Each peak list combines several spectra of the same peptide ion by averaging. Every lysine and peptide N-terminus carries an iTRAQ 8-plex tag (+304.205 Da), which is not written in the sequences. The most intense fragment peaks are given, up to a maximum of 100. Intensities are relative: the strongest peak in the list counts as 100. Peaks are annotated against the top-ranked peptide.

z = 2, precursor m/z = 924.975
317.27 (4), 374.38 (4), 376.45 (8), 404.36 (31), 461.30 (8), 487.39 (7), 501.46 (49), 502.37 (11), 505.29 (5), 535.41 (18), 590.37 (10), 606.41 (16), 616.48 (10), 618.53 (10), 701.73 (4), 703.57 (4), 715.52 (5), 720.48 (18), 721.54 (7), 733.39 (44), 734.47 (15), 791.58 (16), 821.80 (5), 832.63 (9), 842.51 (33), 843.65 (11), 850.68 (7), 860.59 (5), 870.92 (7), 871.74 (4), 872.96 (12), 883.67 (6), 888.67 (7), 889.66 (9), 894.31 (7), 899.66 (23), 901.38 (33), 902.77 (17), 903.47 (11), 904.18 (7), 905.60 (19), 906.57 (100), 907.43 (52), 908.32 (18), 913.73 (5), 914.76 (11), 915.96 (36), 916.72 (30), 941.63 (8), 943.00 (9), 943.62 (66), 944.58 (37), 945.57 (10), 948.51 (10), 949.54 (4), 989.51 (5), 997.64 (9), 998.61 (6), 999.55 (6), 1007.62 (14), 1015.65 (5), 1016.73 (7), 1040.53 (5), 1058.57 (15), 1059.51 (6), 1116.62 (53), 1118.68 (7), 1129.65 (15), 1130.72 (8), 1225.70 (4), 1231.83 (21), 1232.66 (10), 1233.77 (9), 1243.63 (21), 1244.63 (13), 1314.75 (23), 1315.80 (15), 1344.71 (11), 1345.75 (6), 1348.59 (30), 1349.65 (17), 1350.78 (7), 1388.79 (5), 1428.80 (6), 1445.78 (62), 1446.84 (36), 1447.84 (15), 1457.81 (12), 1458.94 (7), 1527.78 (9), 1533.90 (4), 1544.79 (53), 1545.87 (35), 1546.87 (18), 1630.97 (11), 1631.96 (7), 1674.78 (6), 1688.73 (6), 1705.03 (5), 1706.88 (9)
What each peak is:
| m/z | ion |
|---|---|
| 317.27 | y3+ |
| 376.45 | a1+ |
| 404.36 | b1+ |
| 501.46 | y5+ |
| 502.37 | y5+ iso1 |
| 535.41 | b2+ |
| 606.41 | b3+ |
| 616.48 | y6+ |
| 703.57 | b4-NH3+ |
| 720.48 | b4+ |
| 721.54 | b4+ iso1 |
| 791.58 | b5+ |
| 842.51 | y8+ |
| 843.65 | y8+ iso1 |
| 888.67 | b6-H2O+ |
| 889.66 | b6-NH3+ |
| 906.57 | b6+ |
| 907.43 | b6+ iso1 |
| 915.96 | p-H2O++ |
| 943.62 | y9+ |
| 944.58 | y9+ iso1 |
| 989.51 | b7-H2O+ |
| 1007.62 | b7+ |
| 1040.53 | y10-H2O+ |
| 1058.57 | y10+ |
| 1059.51 | y10+ iso1 |
| 1129.65 | y11+ |
| 1130.72 | y11+ iso1 |
| 1225.70 | y12-H2O+ |
| 1243.63 | y12+ |
| 1244.63 | y12+ iso1 |
| 1314.75 | y13+ |
| 1315.80 | y13+ iso1 |
| 1348.59 | b10+ |
| 1349.65 | b10+ iso1 |
| 1428.80 | y14-NH3+ |
| 1445.78 | y14+ |
| 1446.84 | y14+ iso1 |
| 1674.78 | b14+ |
Plausible peptides:
1. VMANADTPEDAIAAR (prob. 99%)
Chemical formula: C70[13C]7H129N22[15N]O27S; Calculated mass: 1847.9354 Da; Bonds covered: 11 of 14; Species: Arabidopsis thaliana

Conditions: Organism: Arabidopsis thaliana. Tandem mass spectra were obtained by CID. Fragments were measured at unit resolution, so match them within 0.5 m/z.